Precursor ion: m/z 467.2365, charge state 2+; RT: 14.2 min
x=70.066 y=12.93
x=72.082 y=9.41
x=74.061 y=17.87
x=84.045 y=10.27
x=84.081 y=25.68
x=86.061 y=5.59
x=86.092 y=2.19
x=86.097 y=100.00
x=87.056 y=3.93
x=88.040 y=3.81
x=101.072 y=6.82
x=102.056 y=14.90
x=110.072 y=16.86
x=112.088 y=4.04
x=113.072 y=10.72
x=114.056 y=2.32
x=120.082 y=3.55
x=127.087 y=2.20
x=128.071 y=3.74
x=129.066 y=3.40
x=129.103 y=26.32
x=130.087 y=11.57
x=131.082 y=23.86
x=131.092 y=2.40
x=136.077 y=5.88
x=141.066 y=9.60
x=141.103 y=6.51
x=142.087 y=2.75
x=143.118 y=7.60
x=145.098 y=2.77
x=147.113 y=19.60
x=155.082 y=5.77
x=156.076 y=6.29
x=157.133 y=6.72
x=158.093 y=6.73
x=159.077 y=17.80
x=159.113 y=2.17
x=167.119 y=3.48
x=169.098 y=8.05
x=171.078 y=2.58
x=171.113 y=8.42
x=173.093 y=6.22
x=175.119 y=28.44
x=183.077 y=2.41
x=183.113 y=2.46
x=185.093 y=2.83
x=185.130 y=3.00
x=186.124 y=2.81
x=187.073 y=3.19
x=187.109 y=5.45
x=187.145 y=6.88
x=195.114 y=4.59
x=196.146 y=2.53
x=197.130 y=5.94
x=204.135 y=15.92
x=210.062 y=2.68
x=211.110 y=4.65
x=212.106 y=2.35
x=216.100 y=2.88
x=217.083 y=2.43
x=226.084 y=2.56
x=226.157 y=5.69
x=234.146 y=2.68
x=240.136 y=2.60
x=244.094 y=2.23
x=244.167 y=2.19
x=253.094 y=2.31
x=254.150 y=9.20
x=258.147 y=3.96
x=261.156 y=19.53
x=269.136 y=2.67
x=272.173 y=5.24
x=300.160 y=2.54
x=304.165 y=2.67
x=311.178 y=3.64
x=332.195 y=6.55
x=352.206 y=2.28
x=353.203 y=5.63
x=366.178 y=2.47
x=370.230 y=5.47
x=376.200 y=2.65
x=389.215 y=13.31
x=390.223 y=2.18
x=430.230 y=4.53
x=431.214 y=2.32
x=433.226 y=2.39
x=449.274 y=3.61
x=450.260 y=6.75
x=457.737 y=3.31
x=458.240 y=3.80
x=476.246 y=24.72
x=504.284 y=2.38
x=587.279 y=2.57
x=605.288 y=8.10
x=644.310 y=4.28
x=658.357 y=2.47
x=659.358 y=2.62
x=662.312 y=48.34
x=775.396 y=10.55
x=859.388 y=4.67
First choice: GTLGESGAGGK
Match confidence: 99%
Runners-up: none
Modifications: none
Precursor error: +2.3 ppm
Share of listed intensity explained: 61%
Bond coverage: 9 of 10
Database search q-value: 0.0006
Source protein: CHCH domain-containing protein (C24D10.6, O44133)
Location: 100-110
Neutral mass: 932.458 Da
Peak labels:
imm. T 74.061
imm. E-H2O 84.045
imm. K-NH3 84.081
imm. L/I 86.097
internal GA-CO 101.072
imm. E 102.056
internal GA 129.066
y1-H2O 129.103
y1-NH3 130.087
a2 131.082
y1-NH3 M+1 131.092
b2-H2O 141.066
internal LG-CO 143.118
y1 147.113
b2 159.077
internal LG 171.113
y2-H2O 186.124
internal GE 187.073
y2-NH3 187.109
y2 204.135
internal SGA 216.100
internal ES 217.083
a3 244.167
b3-H2O 254.150
y3 261.156
y4 332.195
y5 389.215
y6-H2O 458.240
y6 476.246
y7-H2O 587.279
y7 605.288
y8 662.312
y9 775.396

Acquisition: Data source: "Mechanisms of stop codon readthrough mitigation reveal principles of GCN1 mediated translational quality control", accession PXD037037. Species listed for the study: Caenorhabditis elegans and Homo sapiens. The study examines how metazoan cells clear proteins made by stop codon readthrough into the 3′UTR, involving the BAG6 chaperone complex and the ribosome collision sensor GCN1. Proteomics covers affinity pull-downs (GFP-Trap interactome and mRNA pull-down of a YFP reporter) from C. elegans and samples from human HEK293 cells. The protease used was trypsin. Fragment spectra were generated by HCD and measured on Q Exactive HF.